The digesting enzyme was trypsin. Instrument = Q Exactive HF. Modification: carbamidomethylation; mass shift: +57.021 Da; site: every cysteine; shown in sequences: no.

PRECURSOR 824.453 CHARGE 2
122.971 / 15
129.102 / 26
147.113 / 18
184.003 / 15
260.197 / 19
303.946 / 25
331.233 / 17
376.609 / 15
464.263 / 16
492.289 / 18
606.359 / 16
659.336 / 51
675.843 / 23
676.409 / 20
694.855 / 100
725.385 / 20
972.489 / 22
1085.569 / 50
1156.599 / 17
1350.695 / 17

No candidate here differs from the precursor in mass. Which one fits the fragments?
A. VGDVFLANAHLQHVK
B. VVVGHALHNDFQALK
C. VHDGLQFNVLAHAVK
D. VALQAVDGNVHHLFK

VVVGHALHNDFQALK, choice B.

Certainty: firm, 99%
Annotated peaks: y1-H2O+ 129.102, y1+ 147.113, y2+ 260.197, y3+ 331.233, b9++ 464.263, b5+ 492.289, y5+ 606.359, b12++ 659.336, y12++ 675.843, b7+ 676.409, b13++ 694.855, y13++ 725.385, y8+ 972.489, y9+ 1085.569, y10+ 1156.599, y12+ 1350.695